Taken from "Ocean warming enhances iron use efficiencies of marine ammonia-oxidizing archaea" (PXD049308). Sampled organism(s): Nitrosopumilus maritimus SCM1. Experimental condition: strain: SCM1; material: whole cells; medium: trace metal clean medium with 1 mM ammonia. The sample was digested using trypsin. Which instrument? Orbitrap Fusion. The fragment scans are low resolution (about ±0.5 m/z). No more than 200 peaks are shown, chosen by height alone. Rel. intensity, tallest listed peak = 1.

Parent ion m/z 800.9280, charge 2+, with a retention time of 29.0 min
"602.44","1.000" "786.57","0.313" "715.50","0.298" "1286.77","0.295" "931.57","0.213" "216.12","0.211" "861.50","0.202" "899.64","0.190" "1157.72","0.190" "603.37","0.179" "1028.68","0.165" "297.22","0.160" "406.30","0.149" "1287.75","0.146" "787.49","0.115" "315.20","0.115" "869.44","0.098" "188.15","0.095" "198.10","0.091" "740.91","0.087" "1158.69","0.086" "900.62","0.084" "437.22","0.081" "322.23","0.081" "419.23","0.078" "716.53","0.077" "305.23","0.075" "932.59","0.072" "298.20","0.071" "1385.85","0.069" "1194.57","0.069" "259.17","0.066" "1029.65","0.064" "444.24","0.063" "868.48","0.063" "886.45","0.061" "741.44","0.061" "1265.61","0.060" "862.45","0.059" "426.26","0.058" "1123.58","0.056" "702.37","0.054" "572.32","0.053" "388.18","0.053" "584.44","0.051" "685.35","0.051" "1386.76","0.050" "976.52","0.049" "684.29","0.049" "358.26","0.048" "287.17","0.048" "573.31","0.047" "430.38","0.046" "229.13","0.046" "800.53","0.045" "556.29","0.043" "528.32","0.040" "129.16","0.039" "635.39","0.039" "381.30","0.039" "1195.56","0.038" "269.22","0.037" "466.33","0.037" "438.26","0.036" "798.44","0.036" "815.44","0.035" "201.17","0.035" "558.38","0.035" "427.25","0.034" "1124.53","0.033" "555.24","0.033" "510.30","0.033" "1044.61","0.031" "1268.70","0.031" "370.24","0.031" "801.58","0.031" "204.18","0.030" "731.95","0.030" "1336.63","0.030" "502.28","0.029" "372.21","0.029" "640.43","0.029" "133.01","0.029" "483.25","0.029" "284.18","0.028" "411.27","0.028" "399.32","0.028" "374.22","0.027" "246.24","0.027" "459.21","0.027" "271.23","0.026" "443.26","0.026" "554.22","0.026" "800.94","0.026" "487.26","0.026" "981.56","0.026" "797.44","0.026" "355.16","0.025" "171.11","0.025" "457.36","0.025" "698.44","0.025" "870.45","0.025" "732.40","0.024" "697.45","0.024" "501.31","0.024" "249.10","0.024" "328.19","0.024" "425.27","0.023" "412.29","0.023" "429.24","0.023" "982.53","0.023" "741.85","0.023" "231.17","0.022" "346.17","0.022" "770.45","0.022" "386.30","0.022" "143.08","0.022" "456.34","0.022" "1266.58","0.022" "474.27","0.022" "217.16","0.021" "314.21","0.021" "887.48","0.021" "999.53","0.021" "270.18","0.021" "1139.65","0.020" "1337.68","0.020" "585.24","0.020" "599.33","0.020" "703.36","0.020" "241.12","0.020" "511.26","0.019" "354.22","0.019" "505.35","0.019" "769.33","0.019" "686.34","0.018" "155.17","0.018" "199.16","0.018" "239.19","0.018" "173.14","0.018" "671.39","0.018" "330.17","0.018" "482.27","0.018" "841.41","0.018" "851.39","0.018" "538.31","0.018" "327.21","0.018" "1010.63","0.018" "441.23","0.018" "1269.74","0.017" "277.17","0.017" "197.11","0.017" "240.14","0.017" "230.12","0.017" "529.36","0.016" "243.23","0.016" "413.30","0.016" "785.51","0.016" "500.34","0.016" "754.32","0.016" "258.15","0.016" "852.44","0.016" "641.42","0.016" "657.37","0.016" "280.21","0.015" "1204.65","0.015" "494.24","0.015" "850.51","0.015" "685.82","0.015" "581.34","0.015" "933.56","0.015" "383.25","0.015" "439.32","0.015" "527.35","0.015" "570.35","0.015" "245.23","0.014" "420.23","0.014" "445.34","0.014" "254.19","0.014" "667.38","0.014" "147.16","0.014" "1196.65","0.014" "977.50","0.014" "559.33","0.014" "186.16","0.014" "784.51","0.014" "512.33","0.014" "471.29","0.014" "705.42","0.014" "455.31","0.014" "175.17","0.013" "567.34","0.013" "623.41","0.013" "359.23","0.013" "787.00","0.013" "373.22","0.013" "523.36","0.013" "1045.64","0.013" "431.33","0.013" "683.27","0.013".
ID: NTVEEELAIPVTTGK
Chance of being right: 0.99
Other possibilities: none in contention
Elemental formula: C69H117N17O26; Calculated monoisotopic mass: 1599.8356 Da; Precursor mass error: +3.7 ppm; Share of listed intensity explained: 52%; Cleavages seen: 11 of 14; Observed mass: 1599.841 Da; Residues the ladder does not order: N1-T2, P10-V11, G14-K15
Assigned peaks: y1-H2O 129.16, a2 188.15, b2-H2O 198.10, y2 204.18, b2 216.12, b3-H2O 297.22, y3 305.23, b3 315.20, y4 406.30, b4-H2O 426.26, b4 444.24, b4 iso1 445.34, b5-H2O 555.24, b5-NH3 556.29, y6-H2O 584.44, y6-H2O iso1 585.24, y6 602.44, y6 iso1 603.37, b6-NH3 685.35, y7-NH3 698.44, b6 702.37, b6 iso1 703.36, y7 715.50, y7 iso1 716.53, y8 786.57, b7-H2O 797.44, b7-NH3 798.44, b7 815.44, b8-H2O 868.48, b8-NH3 869.44, b8-NH3 iso1 870.45, b8 886.45, b8 iso1 887.48, y9 899.64, y9 iso1 900.62, b9-H2O 981.56, b9 999.53, y10 1028.68, y10 iso1 1029.65, y11 1157.72, y11 iso1 1158.69, y12 1286.77, y12 iso1 1287.75, y13 1385.85, y13 iso1 1386.76